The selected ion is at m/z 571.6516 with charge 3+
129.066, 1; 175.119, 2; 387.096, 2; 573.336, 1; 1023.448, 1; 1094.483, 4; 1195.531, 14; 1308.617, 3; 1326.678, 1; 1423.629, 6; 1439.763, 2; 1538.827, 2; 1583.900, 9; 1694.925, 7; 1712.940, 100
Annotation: y1 +R (175.12), y5 (573.34), y14 (1583.90), b12 (1326.68), b13 +I (1439.76), b14 +V (1538.83), parent (1712.94)
Assignment: EIRGNRVTVDGEIVR, 90%
Mods: none; Formula: C71H125N25O24; Theoretical neutral mass: 1711.9329 Da; Precursor mass error: +0.0 ppm; From protein: Ribosomal small subunit pseudouridine synthase A (rsuA, P0AA45); Protein positions: 21-35; Taxon: Escherichia coli; Measured neutral mass: 1711.933 Da; Residues the ladder does not order: I2-D10, G11-E12

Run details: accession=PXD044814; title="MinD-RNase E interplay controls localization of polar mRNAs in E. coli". Sample from Escherichia coli. Sample details: strain: chi1488 (minicell-producing); material: minicells (cell poles); extract: anti-GFP pull-down of MS2-GFP-bound RNA, on-bead tryptic digest. Digestion of the proteins employed trypsin. The instrument in this experiment was Q Exactive Plus. Where isotope peaks gave a fragment's charge, it was converted to its singly charged m/z.